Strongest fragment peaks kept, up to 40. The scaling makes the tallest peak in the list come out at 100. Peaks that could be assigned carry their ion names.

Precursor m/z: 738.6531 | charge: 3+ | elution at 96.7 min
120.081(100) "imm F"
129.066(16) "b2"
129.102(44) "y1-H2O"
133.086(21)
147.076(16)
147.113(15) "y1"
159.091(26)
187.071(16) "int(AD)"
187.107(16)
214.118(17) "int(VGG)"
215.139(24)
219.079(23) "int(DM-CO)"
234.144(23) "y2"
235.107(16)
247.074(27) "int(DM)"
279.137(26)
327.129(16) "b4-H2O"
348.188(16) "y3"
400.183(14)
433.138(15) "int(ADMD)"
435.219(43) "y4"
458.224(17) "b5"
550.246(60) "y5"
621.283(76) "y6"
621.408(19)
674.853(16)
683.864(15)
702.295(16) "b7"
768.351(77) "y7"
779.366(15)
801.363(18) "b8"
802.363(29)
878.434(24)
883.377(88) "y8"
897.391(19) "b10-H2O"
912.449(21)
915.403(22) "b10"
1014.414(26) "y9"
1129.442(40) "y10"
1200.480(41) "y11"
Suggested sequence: GATDLEDVGGVADMDFADSNSK
Certainty: 0.99
Formula: C90H140N24O39S
Calculated mass: 2212.9430 Da
Error: -2.5 ppm
Share of listed intensity explained: 74%
Backbone bonds with an ion: 16 of 21
Source protein: RRM domain-containing protein (AXG93_203s1170, A0A176VK52)
Location: 331-352
Species: Marchantia polymorpha
Observed mass: 2212.937 Da
Order not fixed by the main ion series: G1-A2, T3-L5, E6-D7

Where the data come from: Sampled organism(s): Marchantia polymorpha. Digestion was done with trypsin. Instrument: Orbitrap Exploris 480; fragmentation: HCD.